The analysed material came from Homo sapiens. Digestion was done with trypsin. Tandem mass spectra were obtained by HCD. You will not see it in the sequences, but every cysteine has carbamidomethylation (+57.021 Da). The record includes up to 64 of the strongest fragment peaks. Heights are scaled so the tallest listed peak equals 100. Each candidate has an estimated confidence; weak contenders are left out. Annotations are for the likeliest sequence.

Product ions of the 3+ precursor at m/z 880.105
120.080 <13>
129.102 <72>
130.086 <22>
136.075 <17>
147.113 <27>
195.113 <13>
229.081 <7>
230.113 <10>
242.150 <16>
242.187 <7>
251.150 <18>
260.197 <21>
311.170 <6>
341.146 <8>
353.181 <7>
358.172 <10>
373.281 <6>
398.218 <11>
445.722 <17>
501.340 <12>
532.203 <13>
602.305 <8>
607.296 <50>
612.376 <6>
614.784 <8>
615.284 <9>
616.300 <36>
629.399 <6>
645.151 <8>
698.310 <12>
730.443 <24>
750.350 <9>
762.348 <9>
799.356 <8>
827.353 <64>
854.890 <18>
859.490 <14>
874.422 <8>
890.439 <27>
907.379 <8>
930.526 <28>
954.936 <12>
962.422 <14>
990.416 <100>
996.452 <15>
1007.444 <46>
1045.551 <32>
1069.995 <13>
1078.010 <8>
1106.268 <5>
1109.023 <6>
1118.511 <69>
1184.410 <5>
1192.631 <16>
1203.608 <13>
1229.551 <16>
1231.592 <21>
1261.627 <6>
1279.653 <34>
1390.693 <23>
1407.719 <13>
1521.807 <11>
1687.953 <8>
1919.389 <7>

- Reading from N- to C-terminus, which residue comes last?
  Lysine, K.

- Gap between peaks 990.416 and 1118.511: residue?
  A residue mass of 128.095, that of lysine (K), matches the observed gap of 128.095.

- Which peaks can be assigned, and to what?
  120.080  immonium F
129.102  y1-18
130.086  y1-17
136.075  immonium Y
147.113  y1
229.081  b2
230.113  int(TQ)
242.150  int(IQ)
242.187  y2-18
260.197  y2
341.146  b6-17^2
358.172  int(TQQ)
373.281  y3
501.340  y4
607.296  b10-18^2
612.376  y5-17
616.300  b10^2
629.399  y5
698.310  b6
730.443  y6
799.356  a7
827.353  b7
854.890  b14^2
859.490  y7
874.422  precursor-17^3
930.526  y8
954.936  b16^2
962.422  a8
990.416  b8
996.452  b17-18^2
1045.551  y9
1118.511  b9
1192.631  y10
1203.608  a10
1231.592  b10
1279.653  y11
1390.693  y12-17
1407.719  y12

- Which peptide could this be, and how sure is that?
  #1 (ac)-GEPSREEYKIQSFDAETQQLLK (0.99)

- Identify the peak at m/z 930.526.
  Ion y8 is the peak at m/z 930.526: the last 8 residues (AETQQLLK), charge 1+.

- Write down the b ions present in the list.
  b2, b6, b7, b8, b9, b10, b14 and b16.

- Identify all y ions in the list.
  y1, y2, y3, y4, y5, y6, y7, y8, y9, y10, y11 and y12.